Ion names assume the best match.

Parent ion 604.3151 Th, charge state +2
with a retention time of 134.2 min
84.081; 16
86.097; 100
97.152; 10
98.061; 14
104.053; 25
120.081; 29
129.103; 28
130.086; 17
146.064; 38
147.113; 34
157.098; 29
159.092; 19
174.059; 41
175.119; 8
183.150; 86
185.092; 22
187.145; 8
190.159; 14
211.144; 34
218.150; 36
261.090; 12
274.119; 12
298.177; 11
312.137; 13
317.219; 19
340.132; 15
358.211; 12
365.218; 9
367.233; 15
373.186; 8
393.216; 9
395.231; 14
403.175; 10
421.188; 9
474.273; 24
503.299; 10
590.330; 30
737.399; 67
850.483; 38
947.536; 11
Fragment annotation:
m/z 147.113: y1 +K
m/z 218.150: y2 +A
m/z 317.219: y3 +V
m/z 503.299: y4 +W
m/z 590.330: y5 +S
m/z 737.399: y6 +F
m/z 850.483: y7 +L
m/z 947.536: y8 +P
m/z 474.273: y8++
m/z 174.059: b1 +[+42.0106]-M
m/z 261.090: b2 +S
m/z 129.103: y1-H2O
m/z 130.086: y1-NH3
m/z 340.132: b3-H2O
m/z 146.064: a1
m/z 157.098: internal-SP-CO
m/z 183.150: internal-PL-CO
m/z 185.092: internal-SP
m/z 211.144: internal-PL
m/z 274.119: internal-SW
m/z 298.177: internal-SPL
m/z 358.211: internal-PLF
m/z 373.186: internal-SWV
m/z 403.175: internal-FSW-H2O
m/z 421.188: internal-FSW
m/z 84.081: imm K-NH3
m/z 86.097: imm L/I
m/z 104.053: imm M
m/z 120.081: imm F
m/z 159.092: imm W
Peptide call: [+42.0106]-MSPLFSWVAK (0.99)
Formula: C58H86N12O14S
Cleavages seen: 9 of 9
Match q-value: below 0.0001
Protein: TBC1 domain family member 1 (Tbc1d1, E9Q6L4)

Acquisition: Organism of origin: Mus musculus. The protease here was trypsin. The fragmentation method was HCD.